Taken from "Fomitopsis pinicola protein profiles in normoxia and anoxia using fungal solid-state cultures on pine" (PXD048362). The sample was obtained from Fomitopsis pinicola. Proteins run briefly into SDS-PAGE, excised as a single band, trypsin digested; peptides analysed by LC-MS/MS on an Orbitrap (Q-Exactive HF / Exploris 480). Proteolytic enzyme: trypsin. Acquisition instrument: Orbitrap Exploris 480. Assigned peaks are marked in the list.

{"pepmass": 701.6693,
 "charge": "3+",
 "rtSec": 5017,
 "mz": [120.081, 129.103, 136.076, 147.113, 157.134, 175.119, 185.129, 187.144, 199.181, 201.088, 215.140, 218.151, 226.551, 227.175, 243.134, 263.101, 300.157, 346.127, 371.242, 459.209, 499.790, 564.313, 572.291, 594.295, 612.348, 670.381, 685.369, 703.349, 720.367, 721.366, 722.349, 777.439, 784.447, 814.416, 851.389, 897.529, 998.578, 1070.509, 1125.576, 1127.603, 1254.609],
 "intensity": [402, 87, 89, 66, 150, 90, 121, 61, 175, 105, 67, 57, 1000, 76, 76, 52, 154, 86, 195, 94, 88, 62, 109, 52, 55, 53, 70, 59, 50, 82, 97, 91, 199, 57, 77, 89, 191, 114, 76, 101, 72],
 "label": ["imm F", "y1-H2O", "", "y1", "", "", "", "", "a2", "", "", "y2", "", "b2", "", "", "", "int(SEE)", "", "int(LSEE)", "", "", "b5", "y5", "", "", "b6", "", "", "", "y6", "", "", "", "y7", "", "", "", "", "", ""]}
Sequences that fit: {"LLSEEIFDFSAEQM(+15.99)TQAK": "fairly high"}
Molecular formula: C92H143N21O33S
Intensity explained: 29%
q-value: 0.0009
Order not fixed by the main ion series: S3-E5, F7-A11, M14-Q16